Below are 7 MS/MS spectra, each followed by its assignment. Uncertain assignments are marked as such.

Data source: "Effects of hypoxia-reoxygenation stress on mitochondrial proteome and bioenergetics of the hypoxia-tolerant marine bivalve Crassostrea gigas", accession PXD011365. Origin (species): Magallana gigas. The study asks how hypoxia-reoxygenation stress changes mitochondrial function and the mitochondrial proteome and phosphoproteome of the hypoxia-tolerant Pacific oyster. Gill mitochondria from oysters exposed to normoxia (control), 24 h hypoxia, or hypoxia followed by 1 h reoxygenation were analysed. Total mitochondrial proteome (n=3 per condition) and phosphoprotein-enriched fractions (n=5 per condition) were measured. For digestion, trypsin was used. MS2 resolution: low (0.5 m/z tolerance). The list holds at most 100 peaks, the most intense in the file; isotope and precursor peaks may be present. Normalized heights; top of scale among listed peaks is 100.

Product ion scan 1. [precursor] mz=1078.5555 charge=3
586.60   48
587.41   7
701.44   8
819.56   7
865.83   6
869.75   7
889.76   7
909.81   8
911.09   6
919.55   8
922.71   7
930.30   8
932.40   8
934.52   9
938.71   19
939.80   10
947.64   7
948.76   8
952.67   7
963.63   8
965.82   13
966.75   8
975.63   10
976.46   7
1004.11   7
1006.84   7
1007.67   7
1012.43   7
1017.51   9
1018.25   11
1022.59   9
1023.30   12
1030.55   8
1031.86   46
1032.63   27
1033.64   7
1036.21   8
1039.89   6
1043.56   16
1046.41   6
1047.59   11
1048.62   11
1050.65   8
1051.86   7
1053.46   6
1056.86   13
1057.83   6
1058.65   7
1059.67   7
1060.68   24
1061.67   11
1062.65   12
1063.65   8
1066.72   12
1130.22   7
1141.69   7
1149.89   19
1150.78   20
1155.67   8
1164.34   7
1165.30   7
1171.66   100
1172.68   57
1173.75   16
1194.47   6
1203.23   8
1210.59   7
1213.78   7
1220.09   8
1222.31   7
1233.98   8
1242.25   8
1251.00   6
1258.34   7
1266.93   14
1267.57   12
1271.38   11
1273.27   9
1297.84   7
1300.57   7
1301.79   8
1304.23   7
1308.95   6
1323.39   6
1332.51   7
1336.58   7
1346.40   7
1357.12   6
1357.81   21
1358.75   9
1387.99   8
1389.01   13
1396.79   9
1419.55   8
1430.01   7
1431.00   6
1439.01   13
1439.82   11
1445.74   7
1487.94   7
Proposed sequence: KVDVWSMGIMIIEMLEGEPPYLNETPLK isolated at M+1
Est. probability: 0.98
Formula: C147H234N32O43S3; Calculated monoisotopic mass: 3231.6270 Da; Cleavages seen: 7 of 27; Order not fixed by the main ion series: K1-D3, V4-M10, I11-E16, P19-L22, N23-T25, P26-K28
Fragment ions:
701.44 y6
1171.66 y10
586.60 y10(2+)
1300.57 y11 +E
1357.81 y12 +G
1043.56 y18(2+)
1445.74 y25(2+)
938.71 b16(2+)
1031.86 b18(2+) +GE
1266.93 b22(2+)
1439.01 b25(2+) +NET
1022.59 b18-18(2+)
1172.68 y10 iso1
1358.75 y12 iso1

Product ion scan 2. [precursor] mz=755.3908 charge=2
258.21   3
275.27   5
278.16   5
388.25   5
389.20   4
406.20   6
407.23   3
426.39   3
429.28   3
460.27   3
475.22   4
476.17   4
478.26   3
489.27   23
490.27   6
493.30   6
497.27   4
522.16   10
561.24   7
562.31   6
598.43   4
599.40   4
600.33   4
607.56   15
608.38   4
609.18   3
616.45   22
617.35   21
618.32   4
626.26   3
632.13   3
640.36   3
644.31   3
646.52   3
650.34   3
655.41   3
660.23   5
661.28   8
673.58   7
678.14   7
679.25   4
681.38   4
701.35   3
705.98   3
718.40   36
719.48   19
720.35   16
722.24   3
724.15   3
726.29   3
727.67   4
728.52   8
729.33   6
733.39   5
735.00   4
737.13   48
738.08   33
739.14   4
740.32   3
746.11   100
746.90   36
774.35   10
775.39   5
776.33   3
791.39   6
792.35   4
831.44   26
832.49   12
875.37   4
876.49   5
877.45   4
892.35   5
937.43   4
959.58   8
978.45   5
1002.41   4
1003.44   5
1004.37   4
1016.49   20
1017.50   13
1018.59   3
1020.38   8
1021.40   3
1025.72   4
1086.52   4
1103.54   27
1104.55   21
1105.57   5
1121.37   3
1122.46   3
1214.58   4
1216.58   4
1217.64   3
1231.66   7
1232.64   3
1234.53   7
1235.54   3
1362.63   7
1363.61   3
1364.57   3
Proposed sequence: YNQSGQLTQTIQK isolated at M+1
Est. probability: 0.99
Formula: C64H105N19O23; Calculated monoisotopic mass: 1507.7631 Da; Cleavages seen: 11 of 12; Order not fixed by the main ion series: Y1-N2
Fragment ions:
388.25 y3 +IQK
489.27 y4 +T
617.35 y5 +Q
718.40 y6 +T
831.44 y7 +L
959.58 y8 +Q
1016.49 y9 +G
1103.54 y10 +S
1231.66 y11 +Q
616.45 y11(2+)
278.16 b2 +YN
406.20 b3 +Q
493.30 b4 +S
678.14 b6 +GQ
791.39 b7 +L
892.35 b8 +T
1020.38 b9 +Q
1234.53 b11 +TI
1362.63 b12 +Q
600.33 y5-17
701.35 y6-17
1086.52 y10-17
1214.58 y11-17
607.56 y11-18(2+)
475.22 b4-18
660.23 b6-18
661.28 b6-17
774.35 b7-17
875.37 b8-17
1002.41 b9-18
1003.44 b9-17
1216.58 b11-18
522.16 a5
746.11 prec-18(2+)
490.27 y4 iso1
618.32 y5 iso1
679.25 b6 iso1
719.48 y6 iso1
775.39 b7-17 iso1
792.35 b7 iso1
832.49 y7 iso1
1004.37 b9-17 iso1
1017.50 y9 iso1
1021.40 b9 iso1
1104.55 y10 iso1
1217.64 b11-18 iso1
1232.64 y11 iso1
1235.54 b11 iso1
1363.61 b12 iso1

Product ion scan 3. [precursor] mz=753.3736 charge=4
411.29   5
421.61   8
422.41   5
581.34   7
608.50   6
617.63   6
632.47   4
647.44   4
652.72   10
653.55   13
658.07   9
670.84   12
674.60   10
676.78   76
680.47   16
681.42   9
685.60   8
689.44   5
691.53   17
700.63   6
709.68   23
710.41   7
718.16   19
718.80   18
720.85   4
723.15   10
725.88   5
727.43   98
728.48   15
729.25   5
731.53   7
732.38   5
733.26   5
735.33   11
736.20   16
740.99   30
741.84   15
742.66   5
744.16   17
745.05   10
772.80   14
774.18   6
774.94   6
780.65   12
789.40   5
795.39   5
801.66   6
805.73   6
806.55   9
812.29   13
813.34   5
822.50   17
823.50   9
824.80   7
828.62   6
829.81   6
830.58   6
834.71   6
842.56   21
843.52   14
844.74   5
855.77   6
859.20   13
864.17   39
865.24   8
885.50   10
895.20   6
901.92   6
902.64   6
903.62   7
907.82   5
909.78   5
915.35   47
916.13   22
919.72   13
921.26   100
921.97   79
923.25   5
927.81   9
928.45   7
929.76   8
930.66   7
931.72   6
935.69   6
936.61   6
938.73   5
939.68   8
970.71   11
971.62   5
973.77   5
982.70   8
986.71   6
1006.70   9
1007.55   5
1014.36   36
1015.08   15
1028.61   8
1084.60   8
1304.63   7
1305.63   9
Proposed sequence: TFGDGVIHESHIDAMVQNSEPLSELKR isolated at M+1
Est. probability: 0.95
Formula: C129H205N37O44S; Calculated monoisotopic mass: 3008.4662 Da; Cleavages seen: 10 of 26; Order not fixed by the main ion series: T1-F2, G3-D4, G5-H11, A14-Q17, N18-S19, P21-L22, E24-R27
Fragment ions:
632.47 y5
842.56 y7 +PL
801.66 y14(2+)
859.20 y15(2+) +D
915.35 y16(2+) +I
864.17 y23(3+)
921.26 y25(3+) +GD
919.72 b17(2+)
680.47 b19(3+) +NS
1084.60 b20(2+) +E
822.50 b23(3+) +PLS
727.43 y6-18
728.48 y6-18 iso1
843.52 y7 iso1

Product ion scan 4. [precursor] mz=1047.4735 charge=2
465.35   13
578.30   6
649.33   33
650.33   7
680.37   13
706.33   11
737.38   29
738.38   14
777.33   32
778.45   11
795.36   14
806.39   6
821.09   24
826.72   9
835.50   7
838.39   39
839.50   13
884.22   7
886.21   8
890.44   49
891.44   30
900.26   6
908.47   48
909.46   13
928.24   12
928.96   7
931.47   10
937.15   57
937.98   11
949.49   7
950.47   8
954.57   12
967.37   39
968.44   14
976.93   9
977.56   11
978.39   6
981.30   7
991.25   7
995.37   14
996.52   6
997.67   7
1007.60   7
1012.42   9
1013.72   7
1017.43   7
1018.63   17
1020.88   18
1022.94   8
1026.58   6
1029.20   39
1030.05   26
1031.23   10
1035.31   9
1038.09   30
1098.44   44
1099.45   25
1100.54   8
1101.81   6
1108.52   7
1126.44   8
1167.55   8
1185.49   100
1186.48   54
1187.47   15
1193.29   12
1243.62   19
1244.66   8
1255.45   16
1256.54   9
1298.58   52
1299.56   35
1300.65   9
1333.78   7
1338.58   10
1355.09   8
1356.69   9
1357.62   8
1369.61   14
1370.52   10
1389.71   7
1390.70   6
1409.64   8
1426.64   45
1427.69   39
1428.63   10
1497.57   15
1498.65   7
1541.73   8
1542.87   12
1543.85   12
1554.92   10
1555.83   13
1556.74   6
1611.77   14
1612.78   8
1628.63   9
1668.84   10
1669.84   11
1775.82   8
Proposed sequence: GYGFGGGAGALSMETGSQFGNK isolated at M+1
Est. probability: 0.99
Formula: C90H133N25O31S; Calculated monoisotopic mass: 2091.9320 Da; Cleavages seen: 16 of 21; Order not fixed by the main ion series: G3-F4, S17-Q18, G20-K22
Fragment ions:
465.35 y4
680.37 y6 +SQ
737.38 y7 +G
838.39 y8 +T
967.37 y9 +E
1098.44 y10 +M
1185.49 y11 +S
1298.58 y12 +L
1369.61 y13 +A
1426.64 y14 +G
1497.57 y15 +A
1611.77 y17 +GG
806.39 y17(2+)
1668.84 y18 +G
937.15 y20(2+) +GF
1018.63 y21(2+) +Y
795.36 b10
995.37 b12 +LS
1126.44 b13 +M
1255.45 b14 +E
1356.69 b15 +T
1628.63 b18 +GSQ
1775.82 b19 +F
949.49 y9-18
950.47 y9-17
1167.55 y11-18
1409.64 y14-17
578.30 b7-18
649.33 b8-18
706.33 b9-18
777.33 b10-18
890.44 b11-18
1108.52 b13-18
1338.58 b15-18
908.47 b11 or y19(2+)
1038.09 prec-18(2+)
650.33 b8-18 iso1
738.38 y7 iso1
778.45 b10-18 iso1
839.50 y8 iso1
891.44 b11-18 iso1
968.44 y9 iso1
996.52 b12 iso1
1099.45 y10 iso1
1186.48 y11 iso1
1256.54 b14 iso1
1299.56 y12 iso1
1357.62 b15 iso1
1370.52 y13 iso1
1427.69 y14 iso1
1498.65 y15 iso1
1612.78 y17 iso1
1669.84 y18 iso1

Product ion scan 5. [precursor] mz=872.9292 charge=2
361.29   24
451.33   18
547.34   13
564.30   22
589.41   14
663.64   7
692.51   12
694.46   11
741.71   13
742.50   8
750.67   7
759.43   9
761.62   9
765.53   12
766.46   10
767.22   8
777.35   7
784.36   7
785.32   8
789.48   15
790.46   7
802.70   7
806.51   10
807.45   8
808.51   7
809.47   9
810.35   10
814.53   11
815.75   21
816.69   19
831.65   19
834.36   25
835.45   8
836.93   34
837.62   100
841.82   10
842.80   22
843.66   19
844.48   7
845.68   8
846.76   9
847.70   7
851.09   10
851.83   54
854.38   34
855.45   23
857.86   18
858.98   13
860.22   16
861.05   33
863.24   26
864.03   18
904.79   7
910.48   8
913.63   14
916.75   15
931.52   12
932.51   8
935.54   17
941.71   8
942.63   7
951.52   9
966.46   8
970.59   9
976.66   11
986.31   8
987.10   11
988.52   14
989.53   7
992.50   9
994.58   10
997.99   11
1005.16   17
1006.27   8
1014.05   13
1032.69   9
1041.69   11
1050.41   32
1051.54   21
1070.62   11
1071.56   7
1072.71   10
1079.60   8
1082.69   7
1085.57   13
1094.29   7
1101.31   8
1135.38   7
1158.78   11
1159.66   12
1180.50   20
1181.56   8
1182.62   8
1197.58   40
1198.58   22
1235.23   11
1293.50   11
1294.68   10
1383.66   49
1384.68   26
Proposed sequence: NFVWFDTGNVLFER isolated at M+1
Est. probability: 0.99
Formula: C83H114N20O22; Calculated monoisotopic mass: 1742.8417 Da; Cleavages seen: 8 of 13; Order not fixed by the main ion series: N1-V3, N9-V10, F12-R14
Fragment ions:
451.33 y3 +FER
564.30 y4 +L
777.35 y6 +NV
834.36 y7 +G
935.54 y8 +T
1050.41 y9 +D
1197.58 y10 +F
1383.66 y11 +W
692.51 y11(2+)
361.29 b3 +NFV
547.34 b4 +W
694.46 b5 +F
809.47 b6 +D
910.48 b7 +T
1180.50 b10 +GNV
1293.50 b11 +L
759.43 y6-18
835.45 y7 iso1
1051.54 y9 iso1
1181.56 b10 iso1
1198.58 y10 iso1
1294.68 b11 iso1
1384.68 y11 iso1

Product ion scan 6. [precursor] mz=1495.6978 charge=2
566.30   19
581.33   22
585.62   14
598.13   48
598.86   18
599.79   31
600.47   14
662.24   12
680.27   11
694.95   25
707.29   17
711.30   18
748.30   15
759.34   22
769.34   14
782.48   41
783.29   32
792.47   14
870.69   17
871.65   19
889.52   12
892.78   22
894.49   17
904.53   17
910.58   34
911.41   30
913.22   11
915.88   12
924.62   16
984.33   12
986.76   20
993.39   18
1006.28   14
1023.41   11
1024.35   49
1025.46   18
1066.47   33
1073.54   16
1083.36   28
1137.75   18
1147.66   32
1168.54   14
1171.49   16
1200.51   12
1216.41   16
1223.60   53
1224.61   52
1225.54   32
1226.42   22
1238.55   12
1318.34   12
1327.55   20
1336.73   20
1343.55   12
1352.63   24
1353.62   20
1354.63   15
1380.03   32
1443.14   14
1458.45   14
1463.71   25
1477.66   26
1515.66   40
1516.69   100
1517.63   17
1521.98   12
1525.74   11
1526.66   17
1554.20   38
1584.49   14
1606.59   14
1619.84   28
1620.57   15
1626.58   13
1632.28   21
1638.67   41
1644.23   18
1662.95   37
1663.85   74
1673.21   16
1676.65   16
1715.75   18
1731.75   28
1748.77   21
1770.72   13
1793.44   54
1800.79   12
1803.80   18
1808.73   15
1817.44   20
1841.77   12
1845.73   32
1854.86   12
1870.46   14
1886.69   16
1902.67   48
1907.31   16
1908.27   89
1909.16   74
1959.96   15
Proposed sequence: EYETAIYNVDEFYESLIQ[Deamidated]AISNSYK
Est. probability: 0.85
Competing matches: EYETAIYNVDEFYESLIQAISN[Deamidated]SYK, probability 0.05
Formula: C136H196N28O48; Calculated monoisotopic mass: 2989.3757 Da; Mass error: +1.8 ppm; Cleavages seen: 10 of 24; Order not fixed by the main ion series: E1-I6, Y7-N8, D10-E11, Y13-S15, I17-Q18, S21-K25
Fragment ions for the leading candidate:
598.13 y5
711.30 y6 +I
782.48 y7 +A
1024.35 y9 +IQ[Deamidated]
1137.75 y10 +L
1516.69 y13 +YES
1663.85 y14 +F
707.29 b6
984.33 b8 +YN
1083.36 b9 +V
1327.55 b11 +DE
1066.47 b9-17
1620.57 b13-17
1748.77 b14-18
566.30 a5
1025.46 y9 iso1
1517.63 y13 iso1

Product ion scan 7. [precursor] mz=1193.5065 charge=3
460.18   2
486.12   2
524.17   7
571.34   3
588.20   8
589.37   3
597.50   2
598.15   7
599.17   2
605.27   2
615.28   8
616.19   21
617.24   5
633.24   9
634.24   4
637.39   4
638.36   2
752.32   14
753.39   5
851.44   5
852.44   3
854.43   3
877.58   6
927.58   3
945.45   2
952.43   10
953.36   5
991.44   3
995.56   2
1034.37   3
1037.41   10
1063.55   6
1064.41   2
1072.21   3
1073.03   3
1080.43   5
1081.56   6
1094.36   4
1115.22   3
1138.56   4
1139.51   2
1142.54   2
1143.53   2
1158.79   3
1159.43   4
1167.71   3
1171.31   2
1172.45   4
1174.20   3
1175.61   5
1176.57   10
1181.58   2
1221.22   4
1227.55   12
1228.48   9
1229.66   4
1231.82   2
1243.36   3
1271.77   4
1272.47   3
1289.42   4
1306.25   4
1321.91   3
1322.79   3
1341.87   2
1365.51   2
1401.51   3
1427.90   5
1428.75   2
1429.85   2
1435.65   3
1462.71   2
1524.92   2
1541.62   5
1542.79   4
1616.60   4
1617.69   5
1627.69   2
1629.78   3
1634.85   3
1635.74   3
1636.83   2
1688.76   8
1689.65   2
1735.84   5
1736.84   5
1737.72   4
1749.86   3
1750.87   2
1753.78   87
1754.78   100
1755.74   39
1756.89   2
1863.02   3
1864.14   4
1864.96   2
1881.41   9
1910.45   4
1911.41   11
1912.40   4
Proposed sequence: M[Oxidation]EGPTC[Carbamidomethyl]MITGPC[Carbamidomethyl]C[Carbamidomethyl]PN[Deamidated]DIDFNIFGQDGTTEVGK
Est. probability: 0.30
Competing matches: MEGPTC[Carbamidomethyl]M[Oxidation]ITGPC[Carbamidomethyl]C[Carbamidomethyl]PN[Deamidated]DIDFNIFGQDGTTEVGK, probability 0.25
Same sequence; the site is what is uncertain.
Fragment ions for the leading candidate:
991.44 y10
1138.56 y11 +F
1627.69 y15
1271.77 y23(2+)
1037.41 b9
1094.36 b10 +G
616.19 y6-18
617.24 y6-18 iso1
1139.51 y11 iso1